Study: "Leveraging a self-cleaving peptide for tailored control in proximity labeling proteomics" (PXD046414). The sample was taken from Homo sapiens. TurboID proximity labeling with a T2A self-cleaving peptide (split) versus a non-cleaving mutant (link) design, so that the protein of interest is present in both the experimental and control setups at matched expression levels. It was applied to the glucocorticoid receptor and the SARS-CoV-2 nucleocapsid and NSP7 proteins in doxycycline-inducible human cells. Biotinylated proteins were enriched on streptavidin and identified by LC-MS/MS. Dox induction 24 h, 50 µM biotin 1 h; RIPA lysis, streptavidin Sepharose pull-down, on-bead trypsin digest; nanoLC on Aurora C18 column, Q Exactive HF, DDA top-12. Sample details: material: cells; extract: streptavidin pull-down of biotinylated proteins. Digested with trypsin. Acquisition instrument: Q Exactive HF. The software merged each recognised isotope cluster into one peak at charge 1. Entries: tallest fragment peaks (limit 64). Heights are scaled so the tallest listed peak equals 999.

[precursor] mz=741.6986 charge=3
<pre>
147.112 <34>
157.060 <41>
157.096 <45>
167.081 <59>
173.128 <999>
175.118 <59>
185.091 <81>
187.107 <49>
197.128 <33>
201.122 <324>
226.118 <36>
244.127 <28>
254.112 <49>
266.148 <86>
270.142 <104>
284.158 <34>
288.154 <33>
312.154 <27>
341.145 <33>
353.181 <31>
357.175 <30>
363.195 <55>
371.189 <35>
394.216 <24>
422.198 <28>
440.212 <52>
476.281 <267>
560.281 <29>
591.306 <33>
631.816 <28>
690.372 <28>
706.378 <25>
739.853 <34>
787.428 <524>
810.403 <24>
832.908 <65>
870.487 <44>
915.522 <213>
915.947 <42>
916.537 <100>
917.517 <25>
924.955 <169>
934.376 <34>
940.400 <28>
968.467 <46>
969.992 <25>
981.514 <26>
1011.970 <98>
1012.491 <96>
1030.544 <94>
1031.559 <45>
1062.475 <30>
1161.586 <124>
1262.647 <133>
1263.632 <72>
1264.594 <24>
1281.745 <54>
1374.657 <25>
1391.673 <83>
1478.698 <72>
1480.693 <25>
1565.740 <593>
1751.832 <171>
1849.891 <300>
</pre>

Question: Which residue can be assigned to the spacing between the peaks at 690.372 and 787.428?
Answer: That is a gap of 97.056, so it matches proline (P) (residue mass 97.053).

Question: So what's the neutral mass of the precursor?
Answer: Multiplying (m/z − 1.00728) by 3 gives a neutral mass of 2222.074 Da.

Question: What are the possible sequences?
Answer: SISSPSVSSETMDKPVDLSTR
ID confidence: confident, 99%
Alternative assignments: n/a

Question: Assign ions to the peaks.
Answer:
a2 173.128
y14 1565.740
y7 787.428
b2 201.122
y4 476.281
y8 915.522
y16 1751.832
y17^2+ 924.955
y11 1262.647
y10 1161.586
b3-H2O 270.142
y19^2+ 1011.970
y9 1030.544
int PSV-H2O 266.148
y12 1391.673
int SP 185.091
y13 1478.698
y15^2+ 832.908
y1 175.118
int SP-H2O 167.081
y3 363.195
int SV 187.107
y18^2+ 968.467
int SP-CO 157.096
y17-H2O^2+ 915.947
int SPSV 371.189
int PSV 284.158
y13^2+ 739.853
y5 591.306
b3 288.154
int PV 197.128
b4-H2O 357.175
b11 1062.475
y6 690.372
y11^2+ 631.816
int DK 244.127
int PVD 312.154
y12-NH3 1374.657
y7^2+ 394.216

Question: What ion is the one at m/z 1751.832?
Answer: m/z 1751.832 is assigned as y16, that is, the last 16 residues (SVSSETMDKPVDLSTR), charge 1+.

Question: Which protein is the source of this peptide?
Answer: E3 SUMO-protein ligase RanBP2 (RANBP2, P49792), residues 2802 to 2822.

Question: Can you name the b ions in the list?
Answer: b2, b3 and b11.